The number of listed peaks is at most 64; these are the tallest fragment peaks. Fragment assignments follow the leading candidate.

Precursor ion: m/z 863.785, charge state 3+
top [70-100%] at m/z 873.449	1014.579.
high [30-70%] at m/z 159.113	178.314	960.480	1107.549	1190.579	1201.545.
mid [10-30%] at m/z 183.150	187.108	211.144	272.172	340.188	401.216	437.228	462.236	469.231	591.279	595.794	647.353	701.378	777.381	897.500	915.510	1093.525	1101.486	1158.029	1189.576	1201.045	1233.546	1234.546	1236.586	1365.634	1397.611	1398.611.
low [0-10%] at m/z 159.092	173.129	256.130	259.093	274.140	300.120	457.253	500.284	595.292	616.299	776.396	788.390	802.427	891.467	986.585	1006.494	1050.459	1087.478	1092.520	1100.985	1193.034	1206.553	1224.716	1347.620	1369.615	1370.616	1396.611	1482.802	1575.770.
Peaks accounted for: 272.172 = y2 +PR | 401.216 = y3 +E | 500.284 = y4 +V | 647.353 = y5 +F | 776.396 = y6 +E | 873.449 = y7 +P | 437.228 = y7^2 | 960.480 = y8 +S | 1107.549 = y9 +F | 1236.586 = y10 +E | 1365.634 = y11 +E | 1575.770 = y13 +PI | 788.390 = y13^2 | 701.378 = b6 | 802.427 = b7 +T | 915.510 = b8 +L | 1014.579 = b9 +V | 1224.716 = b11 +PI | 1482.802 = b13 +EE | 1347.620 = y11-H2O | 897.500 = b8-H2O | 986.585 = a9 | 183.150 = internal PI-CO | 211.144 = internal PI | 259.093 = internal EE | 340.188 = internal PIE | 469.231 = internal PIEE | 616.299 = internal PIEEF
Top hit: FFLHGVTLVPIEEFSPEFVEPR (confidence 0.99)
Modifications: none
Monoisotopic mass: 2588.3315 Da
Matched intensity: 52%
Bond coverage: 14 of 21
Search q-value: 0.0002
Order not fixed by the main ion series: F1-V6, P10-I11, P21-R22

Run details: Origin (species): Homo sapiens. The sample: method: Orbitrap Fusion Lumos, trypsin digest, EThcD. Proteins were digested with trypsin. The data were collected using HCD fragmentation.